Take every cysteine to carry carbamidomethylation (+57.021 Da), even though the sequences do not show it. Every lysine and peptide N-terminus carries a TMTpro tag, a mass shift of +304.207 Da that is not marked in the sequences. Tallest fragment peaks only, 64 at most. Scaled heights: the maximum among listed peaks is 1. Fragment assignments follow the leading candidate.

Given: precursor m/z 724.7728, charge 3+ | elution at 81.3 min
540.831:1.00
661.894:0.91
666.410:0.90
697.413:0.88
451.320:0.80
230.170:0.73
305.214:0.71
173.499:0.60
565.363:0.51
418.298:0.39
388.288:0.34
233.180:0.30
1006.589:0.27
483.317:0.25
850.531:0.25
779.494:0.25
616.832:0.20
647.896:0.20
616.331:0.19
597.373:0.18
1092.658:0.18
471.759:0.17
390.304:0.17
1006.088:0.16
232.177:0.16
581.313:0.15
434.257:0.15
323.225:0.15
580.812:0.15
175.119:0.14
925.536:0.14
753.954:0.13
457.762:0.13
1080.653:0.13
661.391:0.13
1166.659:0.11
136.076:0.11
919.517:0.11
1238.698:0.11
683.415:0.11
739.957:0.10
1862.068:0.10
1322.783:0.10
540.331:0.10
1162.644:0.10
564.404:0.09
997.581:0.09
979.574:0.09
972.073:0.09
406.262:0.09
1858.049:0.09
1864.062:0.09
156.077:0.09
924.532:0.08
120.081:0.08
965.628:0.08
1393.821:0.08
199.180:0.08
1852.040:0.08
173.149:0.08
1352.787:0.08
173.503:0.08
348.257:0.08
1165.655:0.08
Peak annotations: y1+ +K = 451.320; y2+ +N = 565.363; y3+ +T = 666.410; y4+ +I = 779.494; y5+ +A = 850.531; y6+ +E = 979.574; y7+ +L = 1092.658; b1+ +L = 418.298; b3+ +KD = 965.628; b3++ = 483.317; b4+ +D = 1080.653; b4++ = 540.831; b5++ +L = 597.373; b6+ +E = 1322.783; b6++ = 661.894; b7+ +A = 1393.821; b7++ = 697.413; b8++ +I = 753.954; a1+ = 390.304; tag ion = 305.214
Proposed sequence: LKDDLEAITNK
Match probability: 99%
Mods: only the fixed ones
Molecular formula: C78[13C]21H169N17[15N]6O29
Calculated mass: 2171.2983 Da
Explained intensity: 54%
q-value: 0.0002
Organism: Rattus norvegicus
Precursor neutral mass: 2171.297 Da
Order not fixed by the main ion series: K2-D3

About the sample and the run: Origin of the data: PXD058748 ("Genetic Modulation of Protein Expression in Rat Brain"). The sample derives from Rattus norvegicus. The sample: material: whole brain. Proteins were subjected to digestion with trypsin. Fragmentation: HCD; instrument: Orbitrap Fusion.